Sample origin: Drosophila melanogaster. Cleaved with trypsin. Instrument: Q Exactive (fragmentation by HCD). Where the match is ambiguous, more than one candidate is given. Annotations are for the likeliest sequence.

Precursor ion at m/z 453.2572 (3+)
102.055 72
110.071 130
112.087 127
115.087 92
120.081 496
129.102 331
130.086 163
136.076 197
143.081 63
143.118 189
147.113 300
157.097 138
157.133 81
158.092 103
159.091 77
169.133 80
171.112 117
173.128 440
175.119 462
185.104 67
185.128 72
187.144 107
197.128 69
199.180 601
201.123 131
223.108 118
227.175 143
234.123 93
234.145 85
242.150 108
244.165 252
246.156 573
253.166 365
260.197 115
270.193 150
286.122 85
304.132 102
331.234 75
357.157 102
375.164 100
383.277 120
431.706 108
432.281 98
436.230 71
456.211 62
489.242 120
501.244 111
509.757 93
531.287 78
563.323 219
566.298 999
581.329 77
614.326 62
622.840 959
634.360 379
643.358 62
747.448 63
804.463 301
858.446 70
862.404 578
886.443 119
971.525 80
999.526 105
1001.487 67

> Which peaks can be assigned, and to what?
{"102.06": "immonium E", "112.09": "immonium R-NH3", "120.08": "immonium F", "158.09": "y1-NH3", "175.12": "y1", "199.18": "a2", "227.18": "b2", "246.16": "y2", "270.19": "int IR", "383.28": "int LIR", "431.71": "y7^2", "489.24": "y4", "501.24": "y8-NH3^2", "509.76": "y8^2", "566.30": "y9^2", "614.33": "y10-NH3^2", "622.84": "y10^2", "862.40": "y7", "1001.49": "y8-NH3"}

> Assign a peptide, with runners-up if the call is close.
ILIRPFENEAR
Certainty: 99%

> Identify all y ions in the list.
y1, y2, y4, y7, y8, y9 and y10.

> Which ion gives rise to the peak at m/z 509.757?
m/z: 509.757 | Ion: y8^2 | Description: the last 8 residues (RPFENEAR), charge 2+

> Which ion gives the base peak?
At m/z 566.298: y9^2, corresponding to the last 9 residues (IRPFENEAR), charge 2+.